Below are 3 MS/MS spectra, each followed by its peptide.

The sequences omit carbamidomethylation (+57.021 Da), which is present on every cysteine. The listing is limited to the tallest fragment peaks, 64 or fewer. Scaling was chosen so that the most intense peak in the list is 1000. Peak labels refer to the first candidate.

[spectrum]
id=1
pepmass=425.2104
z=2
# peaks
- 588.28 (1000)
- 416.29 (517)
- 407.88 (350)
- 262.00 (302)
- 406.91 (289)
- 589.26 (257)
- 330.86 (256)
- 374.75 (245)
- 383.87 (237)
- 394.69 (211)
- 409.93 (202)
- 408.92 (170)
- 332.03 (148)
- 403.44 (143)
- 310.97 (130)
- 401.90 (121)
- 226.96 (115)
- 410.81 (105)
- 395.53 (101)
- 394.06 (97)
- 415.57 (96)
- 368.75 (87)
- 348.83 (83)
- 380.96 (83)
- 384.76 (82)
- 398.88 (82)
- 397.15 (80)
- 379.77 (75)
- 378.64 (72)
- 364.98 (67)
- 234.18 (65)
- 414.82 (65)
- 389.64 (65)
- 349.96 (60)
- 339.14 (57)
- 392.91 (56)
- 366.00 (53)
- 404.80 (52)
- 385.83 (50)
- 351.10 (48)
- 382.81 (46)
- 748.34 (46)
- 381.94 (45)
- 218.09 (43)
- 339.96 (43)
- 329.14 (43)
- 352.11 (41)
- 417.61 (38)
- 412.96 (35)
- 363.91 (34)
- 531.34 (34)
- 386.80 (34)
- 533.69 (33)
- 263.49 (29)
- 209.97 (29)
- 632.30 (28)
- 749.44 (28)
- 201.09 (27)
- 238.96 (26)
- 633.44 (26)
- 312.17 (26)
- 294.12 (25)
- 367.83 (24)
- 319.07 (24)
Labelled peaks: y2+ +AK (218.09) | y3+ +I (330.86) | y4+ +A (401.90) | y6+ +GE (588.28) | y7++ +C (374.75) | b2+ +TC (262.00) | b3+ +G (319.07) | parent-H2O++ (416.29) | y6+ isotope (589.26)
Interpretation: TCGEAIAK
Posterior probability: 0.99
Formula: C34H60N10O13S; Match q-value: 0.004; From protein: Zinc finger protein 281 (Znf281, Q99LI5); Residues: 363-370; Organism: Mus musculus

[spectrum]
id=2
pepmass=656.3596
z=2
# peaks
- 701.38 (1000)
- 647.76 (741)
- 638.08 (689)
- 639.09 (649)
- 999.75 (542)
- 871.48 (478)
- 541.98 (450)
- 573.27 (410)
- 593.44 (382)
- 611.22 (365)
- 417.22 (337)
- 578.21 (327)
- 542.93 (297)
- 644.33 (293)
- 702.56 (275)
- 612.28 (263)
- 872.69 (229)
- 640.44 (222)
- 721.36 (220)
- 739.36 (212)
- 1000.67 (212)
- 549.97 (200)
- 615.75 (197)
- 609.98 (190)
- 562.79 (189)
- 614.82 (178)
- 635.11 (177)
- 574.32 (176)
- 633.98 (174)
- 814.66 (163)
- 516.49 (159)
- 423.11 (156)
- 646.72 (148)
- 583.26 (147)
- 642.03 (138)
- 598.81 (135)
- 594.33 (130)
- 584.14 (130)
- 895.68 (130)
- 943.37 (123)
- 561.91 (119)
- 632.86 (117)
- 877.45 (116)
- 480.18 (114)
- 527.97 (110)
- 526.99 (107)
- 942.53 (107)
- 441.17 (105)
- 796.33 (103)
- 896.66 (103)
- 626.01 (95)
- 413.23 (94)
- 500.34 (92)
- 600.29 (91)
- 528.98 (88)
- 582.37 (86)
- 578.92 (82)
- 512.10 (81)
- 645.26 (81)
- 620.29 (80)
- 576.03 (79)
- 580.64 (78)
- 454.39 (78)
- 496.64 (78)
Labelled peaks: y3+ +NQR (417.22) | y6+ +GGL (644.33) | y7+ +G (701.38) | y9+ +GL (871.48) | y10+ +A (942.53) | y11++ +G (500.34) | y12++ +V (549.97) | y13++ +G (578.21) | b6+ (441.17) | b8+ +GL (611.22) | b12-H2O+ (877.45) | a6+ (413.23) | y6+ isotope (645.26) | y7+ isotope (702.56)
Interpretation: GVGVGAGLGGGLNQR
Posterior probability: 0.99
Formula: C54H94N20O18; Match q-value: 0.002; From protein: Transcription factor SOX-2 (Sox2, P48432); Residues: 144-158; Organism: Mus musculus

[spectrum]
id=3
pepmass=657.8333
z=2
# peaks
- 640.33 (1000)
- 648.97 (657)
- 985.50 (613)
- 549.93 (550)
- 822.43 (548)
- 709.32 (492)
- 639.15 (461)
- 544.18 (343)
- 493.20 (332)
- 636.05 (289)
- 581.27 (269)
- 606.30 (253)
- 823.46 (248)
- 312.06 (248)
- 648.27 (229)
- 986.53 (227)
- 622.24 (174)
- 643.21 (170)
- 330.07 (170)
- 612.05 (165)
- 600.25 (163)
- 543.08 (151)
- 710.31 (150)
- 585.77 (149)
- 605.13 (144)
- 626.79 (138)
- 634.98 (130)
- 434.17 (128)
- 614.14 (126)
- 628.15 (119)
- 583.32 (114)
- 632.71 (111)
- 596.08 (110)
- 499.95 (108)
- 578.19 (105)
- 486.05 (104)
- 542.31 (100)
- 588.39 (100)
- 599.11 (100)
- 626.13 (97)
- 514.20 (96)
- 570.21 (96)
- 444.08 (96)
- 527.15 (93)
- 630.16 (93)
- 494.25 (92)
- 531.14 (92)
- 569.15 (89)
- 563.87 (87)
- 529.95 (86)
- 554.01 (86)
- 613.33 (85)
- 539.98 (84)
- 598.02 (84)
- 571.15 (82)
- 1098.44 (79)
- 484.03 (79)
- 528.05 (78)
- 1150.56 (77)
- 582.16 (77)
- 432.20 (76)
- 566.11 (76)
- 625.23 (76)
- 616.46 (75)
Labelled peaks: y4+ (434.17) | y5+ +M(ox) (581.27) | y6+ +Q (709.32) | y7+ +L (822.43) | y8+ +Y (985.50) | y9+ +L (1098.44) | y9++ (549.93) | y10++ +T (600.25) | b3+ +N(deam)TL (330.07) | b4+ +Y (493.20) | b5+ +L (606.30) | b3-H2O+ (312.06) | b10-H2O+ (1150.56) | parent-H2O++ (648.97) | b4+ isotope (494.25) | y5+ isotope (582.16) | y6+ isotope (710.31) | y7+ isotope (823.46) | y8+ isotope (986.53)
Interpretation: N(deam)TLYLQM(ox)SSLK
Posterior probability: 0.99
Formula: C57H95N13O20S; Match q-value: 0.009

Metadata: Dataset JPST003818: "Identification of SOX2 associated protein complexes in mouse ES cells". Derived from Mus musculus. The study aimed to identify proteins associated with the transcription factor SOX2 in mouse embryonic stem cells. Flag-HA-tagged SOX2 was purified by tandem affinity purification from stably expressing E14 cells. Gel bands enriched in the SOX2 purification were excised and analysed by LC-MS/MS. enzyme=trypsin. Mass spectrometer used: LTQ Orbitrap Velos Pro. Fragments were measured at unit resolution, so match them within 0.5 m/z.